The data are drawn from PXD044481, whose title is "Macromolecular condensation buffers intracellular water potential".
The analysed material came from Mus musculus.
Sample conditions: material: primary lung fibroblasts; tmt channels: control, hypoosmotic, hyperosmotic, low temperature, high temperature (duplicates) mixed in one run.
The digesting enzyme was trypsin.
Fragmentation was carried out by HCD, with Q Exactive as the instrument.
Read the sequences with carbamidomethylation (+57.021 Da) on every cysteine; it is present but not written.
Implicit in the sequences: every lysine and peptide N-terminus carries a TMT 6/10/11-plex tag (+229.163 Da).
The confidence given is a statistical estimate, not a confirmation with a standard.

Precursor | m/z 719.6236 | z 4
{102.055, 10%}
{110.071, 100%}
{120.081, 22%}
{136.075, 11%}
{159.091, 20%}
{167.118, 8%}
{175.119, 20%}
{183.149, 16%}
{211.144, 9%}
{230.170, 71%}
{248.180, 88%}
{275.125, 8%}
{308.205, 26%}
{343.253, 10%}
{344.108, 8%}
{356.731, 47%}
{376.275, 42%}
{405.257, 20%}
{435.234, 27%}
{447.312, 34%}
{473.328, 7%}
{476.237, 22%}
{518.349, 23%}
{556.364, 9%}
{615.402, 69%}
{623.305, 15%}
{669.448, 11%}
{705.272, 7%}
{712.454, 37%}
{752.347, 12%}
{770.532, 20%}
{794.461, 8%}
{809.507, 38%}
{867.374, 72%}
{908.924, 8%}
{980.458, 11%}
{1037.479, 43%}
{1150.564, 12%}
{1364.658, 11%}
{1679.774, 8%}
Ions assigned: imm(E) at 102.055, imm(H) at 110.071, imm(F) at 120.081, imm(W) at 159.091, int(LP-28) at 183.149, int(LP) at 211.144, tag ion at 230.170, int(HH) at 275.125, y4^2 at 308.205, y5^2 at 356.731, y1 at 376.275, y6^2 at 405.257, y2 at 447.312, b2 at 476.237, y3 at 518.349, y4 at 615.402, b3 at 623.305, y5 at 712.454, b4 at 752.347, y6 at 809.507, b5 at 867.374, b13^2 at 908.924, b6 at 980.458, b7 at 1037.479, b8 at 1150.564, b10 at 1364.658, b12 at 1679.774
Best candidate: MDFEDLGLVDWEHHLPPPAAK (confidence 0.99)
Mods: only the fixed ones
Elemental formula: C127[13C]8H201N29[15N]2O36S
Calculated mass: 2874.4780 Da
Intensity explained: 77%
Cleavages seen: 16 of 20
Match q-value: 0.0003
Taxon: Mus musculus
Measured neutral mass: 2874.465 Da